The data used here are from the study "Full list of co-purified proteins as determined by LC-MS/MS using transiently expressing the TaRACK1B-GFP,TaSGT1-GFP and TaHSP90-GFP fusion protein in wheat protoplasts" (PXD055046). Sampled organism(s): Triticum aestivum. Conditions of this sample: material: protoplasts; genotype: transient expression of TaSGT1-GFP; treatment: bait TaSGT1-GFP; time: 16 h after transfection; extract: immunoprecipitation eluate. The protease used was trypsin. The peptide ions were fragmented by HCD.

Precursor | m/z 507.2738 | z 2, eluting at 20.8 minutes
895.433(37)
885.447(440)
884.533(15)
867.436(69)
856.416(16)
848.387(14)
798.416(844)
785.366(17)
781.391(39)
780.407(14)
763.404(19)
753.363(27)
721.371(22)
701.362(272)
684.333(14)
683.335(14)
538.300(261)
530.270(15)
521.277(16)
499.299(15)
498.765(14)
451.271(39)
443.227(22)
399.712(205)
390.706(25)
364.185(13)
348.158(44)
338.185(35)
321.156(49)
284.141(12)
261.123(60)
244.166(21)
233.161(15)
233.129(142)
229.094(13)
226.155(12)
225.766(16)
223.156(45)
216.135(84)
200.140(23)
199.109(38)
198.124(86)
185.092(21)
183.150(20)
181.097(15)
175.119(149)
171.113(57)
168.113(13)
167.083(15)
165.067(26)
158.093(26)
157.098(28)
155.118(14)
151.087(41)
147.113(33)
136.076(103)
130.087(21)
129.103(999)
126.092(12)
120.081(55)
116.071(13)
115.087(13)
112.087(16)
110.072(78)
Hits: {"KSPYSLYR": "confident, 99%"}
PTMs: none; Chemical formula: C47H72N12O13; Calculated monoisotopic mass: 1012.5342 Da; Precursor mass error: -1.1 ppm; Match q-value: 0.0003; Observed mass: 1012.533 Da
Fragment matches: 175.119 (y1), 338.185 (y2), 451.271 (y3), 538.300 (y4), 701.362 (y5), 798.416 (y6), 399.712 (y6^2), 885.447 (y7), 443.227 (y7^2), 216.135 (b2), 158.093 (y1-NH3), 321.156 (y2-NH3), 521.277 (y4-NH3), 684.333 (y5-NH3), 780.407 (y6-H2O), 781.391 (y6-NH3), 390.706 (y6-H2O^2), 867.436 (y7-H2O), 198.124 (b2-H2O), 199.109 (b2-NH3), 498.765 (prec-NH3^2), 157.098 (internal SP-CO), 167.083 (internal SP-H2O), 185.092 (internal SP), 233.129 (internal PY-CO), 261.123 (internal PY), 348.158 (internal SPY), 364.185 (internal YSL), 112.087 (R-NH3 immonium), 136.076 (Y immonium)